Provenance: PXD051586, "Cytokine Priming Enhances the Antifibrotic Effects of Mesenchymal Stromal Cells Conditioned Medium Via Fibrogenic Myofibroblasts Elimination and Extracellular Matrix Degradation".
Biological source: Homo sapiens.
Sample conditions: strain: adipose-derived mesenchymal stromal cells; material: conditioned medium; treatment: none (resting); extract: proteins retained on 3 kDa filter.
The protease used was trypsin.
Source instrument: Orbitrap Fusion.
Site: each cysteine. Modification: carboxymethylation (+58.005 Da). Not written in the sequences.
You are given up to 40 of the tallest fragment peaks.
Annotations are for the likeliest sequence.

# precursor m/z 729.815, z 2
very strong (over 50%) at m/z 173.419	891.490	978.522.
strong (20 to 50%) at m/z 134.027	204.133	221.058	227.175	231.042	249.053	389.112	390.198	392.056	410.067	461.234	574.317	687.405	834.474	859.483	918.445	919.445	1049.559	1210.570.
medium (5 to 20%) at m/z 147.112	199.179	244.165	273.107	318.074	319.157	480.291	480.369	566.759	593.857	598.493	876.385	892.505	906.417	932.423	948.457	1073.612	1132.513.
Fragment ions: 147.11 y1 +K; 204.13 y2 +G; 319.16 y3 +D; 390.20 y4 +A; 461.23 y5 +A; 574.32 y6 +L; 687.41 y7 +L; 834.47 y8 +F; 891.49 y9 +G; 978.52 y10 +S; 1049.56 y11 +A; 1210.57 y12 +C; 249.05 b2 +CS; 410.07 b3 +C; 231.04 b2-H2O; 392.06 b3-H2O; 134.03 a1; 221.06 a2; 199.18 internal-LL-CO; 227.18 internal-LL
Proposed sequence: CSCASGFLLAADGK
Probability correct: 0.99
Chemical formula: C60H95N15O23S2
Monoisotopic mass: 1457.6167 Da
Bonds covered: 12 of 13
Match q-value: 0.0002
Protein match: Fibulin-2 (FBLN2, P98095)
Organism: Homo sapiens
Precursor neutral mass: 1457.615 Da